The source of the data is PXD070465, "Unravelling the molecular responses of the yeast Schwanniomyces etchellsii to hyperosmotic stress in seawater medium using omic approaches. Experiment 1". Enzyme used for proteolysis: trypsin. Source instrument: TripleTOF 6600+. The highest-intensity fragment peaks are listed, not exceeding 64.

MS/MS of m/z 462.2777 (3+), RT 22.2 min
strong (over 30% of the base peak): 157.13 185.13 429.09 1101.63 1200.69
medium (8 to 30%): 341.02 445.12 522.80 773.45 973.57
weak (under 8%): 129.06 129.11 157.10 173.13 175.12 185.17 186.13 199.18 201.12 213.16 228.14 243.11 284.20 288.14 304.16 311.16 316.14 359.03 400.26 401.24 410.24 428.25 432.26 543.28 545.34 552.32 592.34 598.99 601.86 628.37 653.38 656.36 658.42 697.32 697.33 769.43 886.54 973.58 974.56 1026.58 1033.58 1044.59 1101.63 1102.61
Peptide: AIVGASLDLIKER (prob. 99%)
Modified residues: none
Elemental formula: C61H109N17O19
Explained intensity: 72%
Cleavages seen: 11 of 12
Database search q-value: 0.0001
Observed mass: 1383.811 Da
Order not shown by the fragments: A1-I2
Peak annotations: int. VG = 157.10 | a2 = 157.13 | int. SL-CO = 173.13 | y1 = 175.12 | b2 = 185.13 | int. SL = 201.12 | int. VGA = 228.14 | b3 = 284.20 | y2 = 304.16 | y3 = 432.26 | y9 2+ = 522.80 | y4 = 545.34 | y11-NH3 2+ = 592.34 | y5 = 658.42 | y6 = 773.45 | y7 = 886.54 | y8 = 973.57 | y9-H2O = 1026.58 | y9 = 1044.59 | y10 = 1101.63 | y11 = 1200.69